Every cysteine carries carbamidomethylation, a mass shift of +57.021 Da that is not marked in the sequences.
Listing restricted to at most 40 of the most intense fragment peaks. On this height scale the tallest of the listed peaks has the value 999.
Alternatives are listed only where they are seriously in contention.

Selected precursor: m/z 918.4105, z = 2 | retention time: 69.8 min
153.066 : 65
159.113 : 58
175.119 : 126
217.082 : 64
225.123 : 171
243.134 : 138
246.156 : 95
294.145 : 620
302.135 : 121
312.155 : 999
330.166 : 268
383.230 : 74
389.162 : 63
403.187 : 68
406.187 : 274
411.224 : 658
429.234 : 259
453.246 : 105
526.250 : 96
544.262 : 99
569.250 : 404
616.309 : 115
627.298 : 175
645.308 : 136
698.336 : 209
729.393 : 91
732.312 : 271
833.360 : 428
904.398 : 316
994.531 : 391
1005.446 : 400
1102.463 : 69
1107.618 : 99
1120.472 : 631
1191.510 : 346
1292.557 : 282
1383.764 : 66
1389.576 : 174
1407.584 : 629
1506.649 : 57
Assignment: [+27.9949]-ITSVDTADTATYYCAR (0.85); else IT[+27.9949]SVDTADTATYYCAR (0.05)
Same sequence; the site is what is uncertain.
Mods: formylation on the N-terminus; Chemical formula: C77H118N20O30S; Theoretical neutral mass: 1834.8043 Da; Precursor mass error: +1.1 ppm; Matched intensity: 82%; Protein's organism: Mus musculus; Neutral mass: 1834.806 Da
Peaks accounted for (top candidate):
175.12 → y1
217.08 → DT internal
225.12 → b2-H2O
243.13 → b2
246.16 → y2
302.14 → SVD internal
312.16 → b3-H2O
330.17 → b3
389.16 → y3-NH3
406.19 → y3
411.22 → b4-H2O
429.23 → b4
526.25 → b5-H2O
544.26 → b5
569.25 → y4
627.30 → b6-H2O
645.31 → b6
698.34 → b7-H2O
732.31 → y5
833.36 → y6
904.40 → y7
1005.45 → y8
1102.46 → y9-H2O
1120.47 → y9
1191.51 → y10
1292.56 → y11
1389.58 → y12-H2O
1407.58 → y12
1506.65 → y13

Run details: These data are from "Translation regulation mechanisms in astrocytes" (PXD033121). Sampled organism(s): Mus musculus. Cleaved with trypsin. Spectra were recorded on Q Exactive HF using HCD fragmentation.